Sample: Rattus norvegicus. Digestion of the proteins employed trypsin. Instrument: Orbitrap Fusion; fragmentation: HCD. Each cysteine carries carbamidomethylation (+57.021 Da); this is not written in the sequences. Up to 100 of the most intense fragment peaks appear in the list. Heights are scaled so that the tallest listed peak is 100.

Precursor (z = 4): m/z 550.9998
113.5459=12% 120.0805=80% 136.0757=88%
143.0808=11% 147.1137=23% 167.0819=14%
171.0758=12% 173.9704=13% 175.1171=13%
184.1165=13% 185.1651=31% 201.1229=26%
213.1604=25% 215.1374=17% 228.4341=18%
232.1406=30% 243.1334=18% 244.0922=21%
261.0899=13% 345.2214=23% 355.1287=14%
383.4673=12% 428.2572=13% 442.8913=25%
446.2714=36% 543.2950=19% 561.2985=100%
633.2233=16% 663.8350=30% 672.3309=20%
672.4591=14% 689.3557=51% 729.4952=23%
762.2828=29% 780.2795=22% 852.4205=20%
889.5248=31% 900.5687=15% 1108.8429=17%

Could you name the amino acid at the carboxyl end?
It is arginine (R).

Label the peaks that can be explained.
175.12 y1, 232.14 y2, 345.22 y3, 446.27 y4, 561.30 y5, 689.36 y6, 852.42 y7, 261.09 b2, 633.22 b5, 780.28 b6, 428.26 y4-H2O, 543.30 y5-H2O, 672.33 y6-NH3, 762.28 b6-H2O, 143.08 internal-AA, 215.14 internal-TI, 243.13 internal-LE, 244.09 internal-EN, 120.08 imm F, 136.08 imm Y

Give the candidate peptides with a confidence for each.
EMEENFALEAANYQDTIGR
How sure: firm

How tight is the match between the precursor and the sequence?
Calc. m/z 551.0008, error -1.9 ppm.

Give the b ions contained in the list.
b2, b5 and b6.

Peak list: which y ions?
y1, y2, y3, y4, y5, y6 and y7.